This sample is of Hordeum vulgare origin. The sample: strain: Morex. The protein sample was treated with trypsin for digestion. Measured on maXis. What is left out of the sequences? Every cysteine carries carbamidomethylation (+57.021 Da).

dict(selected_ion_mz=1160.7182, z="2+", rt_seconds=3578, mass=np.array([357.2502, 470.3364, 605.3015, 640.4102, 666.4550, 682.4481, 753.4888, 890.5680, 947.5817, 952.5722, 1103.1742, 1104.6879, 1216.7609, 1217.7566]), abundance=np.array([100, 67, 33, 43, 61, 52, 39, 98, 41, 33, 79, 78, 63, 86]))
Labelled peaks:
357.2502 → y3+ +LPK
470.3364 → y4+ +L
666.4550 → y6+ +PV
1104.6879 → y10+
1217.7566 → y11+ +I
682.4481 → b7+
753.4888 → b8+ +A
947.5817 → b10+ +HG
1216.7609 → b13+ +GVI
Peptide: LLAGITIAHGGVIPNINPVLLPK
Confidence: high, 90%
Modified residues: none | Precursor mass error: +7.6 ppm | Matched intensity: 67% | Bond coverage: 8 of 22 | Precursor neutral mass: 2319.422 Da | Order not fixed by the main ion series: L1-I7, H9-G10, G11-V12, P14-N17, P18-V19, L21-K23